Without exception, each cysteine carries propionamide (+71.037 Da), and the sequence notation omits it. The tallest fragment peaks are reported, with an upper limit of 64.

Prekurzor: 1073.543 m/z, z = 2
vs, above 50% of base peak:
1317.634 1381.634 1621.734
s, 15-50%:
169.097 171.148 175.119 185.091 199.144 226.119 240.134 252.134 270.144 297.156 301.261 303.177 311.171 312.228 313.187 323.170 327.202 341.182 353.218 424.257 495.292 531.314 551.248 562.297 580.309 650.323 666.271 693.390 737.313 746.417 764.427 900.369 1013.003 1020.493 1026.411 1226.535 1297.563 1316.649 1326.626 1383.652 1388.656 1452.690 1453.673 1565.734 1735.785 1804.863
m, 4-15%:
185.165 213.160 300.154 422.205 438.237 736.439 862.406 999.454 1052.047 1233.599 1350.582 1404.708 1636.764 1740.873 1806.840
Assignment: VVLVNPNIATVQTSEGM(diox)ADR 0.35; alternatively something else 0.65
Neutral mass: 2145.071 Da
Matched peaks: a2 (171.148) | y1 (175.119) | b2 (199.144) | int VNP (311.171) | b3 (312.228) | int LVN (327.202) | int LVNP (424.257) | b7 (736.439) | y9 (1026.411) | y11 (1226.535) | y12 (1297.563) | y15 (1621.734) | y16 (1735.785)

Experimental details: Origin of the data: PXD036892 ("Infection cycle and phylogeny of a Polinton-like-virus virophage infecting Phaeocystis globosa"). The study isolates and characterises a virophage (PgVV-14T) that co-infects the alga Phaeocystis globosa together with the giant virus PgV-14T. Proteomics was done on purified viral particles, a virophage-only lysate, and infected versus control cells at early, middle and late infection (4, 6 and 8 h). Sample conditions: method: Q Exactive HF. The digesting enzyme was trypsin. Spectra were acquired by HCD fragmentation.